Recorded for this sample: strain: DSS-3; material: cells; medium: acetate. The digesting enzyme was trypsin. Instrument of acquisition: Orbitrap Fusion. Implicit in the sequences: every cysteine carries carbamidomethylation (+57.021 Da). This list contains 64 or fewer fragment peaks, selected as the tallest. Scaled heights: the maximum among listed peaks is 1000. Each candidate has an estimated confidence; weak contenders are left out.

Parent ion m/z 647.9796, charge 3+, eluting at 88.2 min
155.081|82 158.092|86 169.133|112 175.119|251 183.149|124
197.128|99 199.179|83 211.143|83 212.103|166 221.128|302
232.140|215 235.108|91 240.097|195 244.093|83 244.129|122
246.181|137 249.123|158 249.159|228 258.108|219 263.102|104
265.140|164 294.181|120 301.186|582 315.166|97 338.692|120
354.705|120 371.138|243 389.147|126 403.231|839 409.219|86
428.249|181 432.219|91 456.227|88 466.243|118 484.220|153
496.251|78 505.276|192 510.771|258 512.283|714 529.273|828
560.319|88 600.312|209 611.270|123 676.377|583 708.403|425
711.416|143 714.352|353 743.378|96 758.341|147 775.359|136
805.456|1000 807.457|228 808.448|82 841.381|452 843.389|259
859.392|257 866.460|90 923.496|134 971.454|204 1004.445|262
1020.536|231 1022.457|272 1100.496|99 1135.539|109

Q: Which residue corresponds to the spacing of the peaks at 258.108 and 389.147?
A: Observed difference: 131.039. Matching residue: methionine (M). Residue mass: 131.040.

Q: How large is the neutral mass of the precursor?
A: In daltons, 1940.917, from (m/z − 1.00728) × 3.

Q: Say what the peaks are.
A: 175.119 [y1], 232.140 [y2], 432.219 [y4], 529.273 [y5], 265.140 [y5²⁺], 600.312 [y6], 714.352 [y7], 843.389 [y8], 971.454 [y10], 1100.496 [y11], 258.108 [b2], 389.147 [b3], 743.378 [b7], 158.092 [y1-NH3], 240.097 [b2-H2O], 371.138 [b3-H2O], 484.220 [b4-H2O]

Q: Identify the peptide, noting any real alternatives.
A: EQMILAGVEGAENAPAEGR
Confidence: very high, 99%
Probably mixed in: AVTHSDFTYLPPVPNPGK [z=3] - 301.186 [y3], 409.219 [b4], 496.251 [b5], 512.283 [y5], 708.403 [y7], 758.341 [b7], 805.456 [y8], 859.392 [b8], 1022.457 [b9], 1135.539 [b10]